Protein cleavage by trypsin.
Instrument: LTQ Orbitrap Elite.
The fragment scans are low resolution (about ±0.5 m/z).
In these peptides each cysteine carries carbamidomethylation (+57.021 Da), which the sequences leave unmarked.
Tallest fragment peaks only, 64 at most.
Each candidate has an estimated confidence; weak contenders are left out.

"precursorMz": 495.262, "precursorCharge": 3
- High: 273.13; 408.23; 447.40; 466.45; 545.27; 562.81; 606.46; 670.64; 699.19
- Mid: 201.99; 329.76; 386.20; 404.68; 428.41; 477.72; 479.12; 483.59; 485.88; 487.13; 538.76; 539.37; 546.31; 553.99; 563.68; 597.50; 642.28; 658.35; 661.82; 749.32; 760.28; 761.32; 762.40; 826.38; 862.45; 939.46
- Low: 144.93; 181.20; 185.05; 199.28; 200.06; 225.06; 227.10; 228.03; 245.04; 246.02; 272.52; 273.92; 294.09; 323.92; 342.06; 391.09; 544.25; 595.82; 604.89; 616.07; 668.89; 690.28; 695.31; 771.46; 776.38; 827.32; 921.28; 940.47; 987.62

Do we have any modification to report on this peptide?
Yes. Reportable: a heavy SILAC label on R14.

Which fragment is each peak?
  181.20 y1
  294.09 y2
  408.23 y3
  545.27 y4
  658.35 y5
  771.46 y6
  386.20 y6 2+
  987.62 y8
  562.81 y9 2+
  606.46 y10 2+
  642.28 y11 2+
  428.41 y11 3+
  670.64 y12 2+
  447.40 y12 3+
  699.19 y13 2+
  466.45 y13 3+
  144.93 b2
  201.99 b3
  273.13 b4
  826.38 b9
  939.46 b10
  538.76 b11 2+
  595.82 b12 2+
  553.99 y9-H2O 2+
  597.50 y10-H2O 2+
  342.06 b5-H2O
  479.12 b6-H2O
  695.31 b8-H2O
  404.68 b9-H2O 2+ or y10 3+
  546.31 y4 M+1
  827.32 b9 M+1
  940.47 b10 M+1

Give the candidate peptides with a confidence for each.
SGGASHSELIHNLR(+6) [0.99]

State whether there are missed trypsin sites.
Count: 0.

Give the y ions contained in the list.
y1, y2, y3, y4, y5, y6, y8, y9, y10, y11, y12 and y13.